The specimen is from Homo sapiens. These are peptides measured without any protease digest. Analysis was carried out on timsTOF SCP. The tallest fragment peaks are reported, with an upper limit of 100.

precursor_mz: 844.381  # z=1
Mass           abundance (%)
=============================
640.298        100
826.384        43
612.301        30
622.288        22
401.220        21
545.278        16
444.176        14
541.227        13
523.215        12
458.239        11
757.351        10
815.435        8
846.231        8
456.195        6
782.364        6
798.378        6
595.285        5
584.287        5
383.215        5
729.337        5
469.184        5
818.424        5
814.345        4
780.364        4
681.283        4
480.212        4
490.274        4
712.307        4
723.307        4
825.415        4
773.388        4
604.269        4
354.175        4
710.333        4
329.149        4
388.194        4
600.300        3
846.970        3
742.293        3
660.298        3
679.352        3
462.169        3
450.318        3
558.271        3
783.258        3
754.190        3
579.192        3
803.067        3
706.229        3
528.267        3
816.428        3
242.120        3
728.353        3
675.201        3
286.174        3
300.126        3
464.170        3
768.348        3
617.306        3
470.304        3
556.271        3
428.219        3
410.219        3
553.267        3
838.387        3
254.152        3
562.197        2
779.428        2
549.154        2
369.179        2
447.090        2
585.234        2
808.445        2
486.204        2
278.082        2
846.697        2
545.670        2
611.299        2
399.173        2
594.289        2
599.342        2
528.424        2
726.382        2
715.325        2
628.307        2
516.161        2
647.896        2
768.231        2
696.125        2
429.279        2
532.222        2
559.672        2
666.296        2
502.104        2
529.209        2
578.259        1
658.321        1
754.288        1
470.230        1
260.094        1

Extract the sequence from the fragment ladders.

The precursor ion at m/z 844.381 carries charge 1+, so its neutral mass is 843.374 Da.

y series | from C-terminus | start H2O + H+ (19.018):
y 401.220: +382.202 = a stretch that the mass alone does not identify
y 458.239: +57.019 = G
y 545.278: +87.039 = S
y 660.298: +115.020 = D
y 757.351: +97.053 = P
MH+ exceeds the last y ion by 87.03, corresponding to S

b series (read from the N-terminus; start 1.007, a proton):
b 300.126: +299.119 = a stretch that the mass alone does not identify
b 444.176: +144.050 = a gap consistent with G + S
b 541.227: +97.051 = P
b 640.298: +99.071 = V
From the final b ion to the full peptide (MH+, water subtracted): 186.07 = W

Spectrum assigned to SPDSGPVW (calc. 843.376 Da).

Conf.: 99%
Interpreted peaks: GPV internal 254.152; b3 300.126; y3-H2O 383.215; y3 401.220; b5 444.176; y4 458.239; b6-H2O 523.215; b6 541.227; y5 545.278; PDSGPV internal 553.267; a7 612.301; b7-H2O 622.288; b7 640.298; y6 660.298; y7 757.351; prec-H2O 826.384